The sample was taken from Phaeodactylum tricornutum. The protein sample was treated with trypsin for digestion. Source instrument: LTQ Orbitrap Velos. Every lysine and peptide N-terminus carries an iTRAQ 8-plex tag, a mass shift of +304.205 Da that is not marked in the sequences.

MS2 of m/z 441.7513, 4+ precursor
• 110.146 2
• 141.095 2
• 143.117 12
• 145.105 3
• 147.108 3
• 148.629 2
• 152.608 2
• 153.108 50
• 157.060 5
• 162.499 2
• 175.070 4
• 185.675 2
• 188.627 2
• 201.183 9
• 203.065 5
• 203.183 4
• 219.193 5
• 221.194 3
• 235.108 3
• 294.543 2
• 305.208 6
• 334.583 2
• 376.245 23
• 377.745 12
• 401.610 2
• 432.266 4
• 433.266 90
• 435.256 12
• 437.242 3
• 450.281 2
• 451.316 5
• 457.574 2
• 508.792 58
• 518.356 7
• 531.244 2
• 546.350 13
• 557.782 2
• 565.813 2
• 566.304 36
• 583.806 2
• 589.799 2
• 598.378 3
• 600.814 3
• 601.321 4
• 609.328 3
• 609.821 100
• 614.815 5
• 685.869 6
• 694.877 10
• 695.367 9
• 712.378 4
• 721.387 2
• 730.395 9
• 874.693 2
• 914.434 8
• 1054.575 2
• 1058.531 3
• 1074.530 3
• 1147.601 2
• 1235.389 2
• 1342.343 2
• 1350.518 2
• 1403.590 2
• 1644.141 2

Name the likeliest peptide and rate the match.
AGLSDFDRFK
Match confidence: near certain

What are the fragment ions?
609.821: y(7)++, 433.266: b(2)+, 508.792: y(5)++, 566.304: y(6)++, 376.245: b(1)+, 546.350: b(3)+, 377.745: y(3)++, 435.256: y(4)++, 694.877: y(9)++, 730.395: b(5)-H2O+, 518.356: a(3)+, 305.208: cleaved tag, 685.869: y(9)-H2O++, 203.065: internal-SD, 451.316: y(1)+, 175.070: internal-SD-CO, 601.321: y(7)-H2O++ iso1, 598.378: y(2)+, 600.814: y(7)-H2O++, 437.242: p-H2O++++, 557.782: y(6)-NH3++, 583.806: b(8)++

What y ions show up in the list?
y1, y2, y3, y4, y5, y6, y7 and y9.

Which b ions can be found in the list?
b1, b2, b3 and b8.

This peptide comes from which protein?
Large ribosomal subunit protein eL14 domain-containing protein (PTTT1_LOCUS45614, A0A8J9SEM6), residues 104 to 113.

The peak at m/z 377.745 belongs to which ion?
The ion y(3)++ gives the peak at m/z 377.745; it corresponds to the last 3 residues (RFK), charge 2+.